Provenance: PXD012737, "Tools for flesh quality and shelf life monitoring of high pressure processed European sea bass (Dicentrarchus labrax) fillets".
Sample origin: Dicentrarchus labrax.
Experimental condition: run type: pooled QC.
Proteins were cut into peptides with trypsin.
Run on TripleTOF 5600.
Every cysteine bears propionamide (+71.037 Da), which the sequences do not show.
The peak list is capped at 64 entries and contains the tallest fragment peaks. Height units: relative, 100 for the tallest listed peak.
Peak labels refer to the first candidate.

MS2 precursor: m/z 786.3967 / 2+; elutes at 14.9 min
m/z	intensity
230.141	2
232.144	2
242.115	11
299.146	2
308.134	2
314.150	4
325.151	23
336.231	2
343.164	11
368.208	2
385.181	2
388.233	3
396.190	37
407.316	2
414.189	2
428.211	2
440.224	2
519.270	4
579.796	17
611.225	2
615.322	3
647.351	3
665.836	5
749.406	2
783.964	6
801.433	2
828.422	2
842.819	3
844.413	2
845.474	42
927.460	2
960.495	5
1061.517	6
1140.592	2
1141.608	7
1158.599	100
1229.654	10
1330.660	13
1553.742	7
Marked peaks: y2 (232.144) | y4 (388.233) | y5 (519.270) | y8 (845.474) | y9 (960.495) | y11 (1158.599) | y11 2+ (579.796) | y12 (1229.654) | y12 2+ (615.322) | y13 (1330.660) | y13 2+ (665.836) | b2 (242.115) | b3 (343.164) | y11-H2O (1140.592) | b3-H2O (325.151) | b4-H2O (396.190)
Putative peptide: (ac)-AQTAPTDPTKMGVGR
Estimated confidence: very high, 99%
Modified residues: acetylation on the N-terminus | Formula: C65H110N20O23S | Precursor error: +1.0 ppm | Bond coverage: 8 of 14 | Precursor neutral mass: 1570.779 Da | Order taken from the database: A1-Q2, P5-T6, P8-K10, G12-V13, G14-R15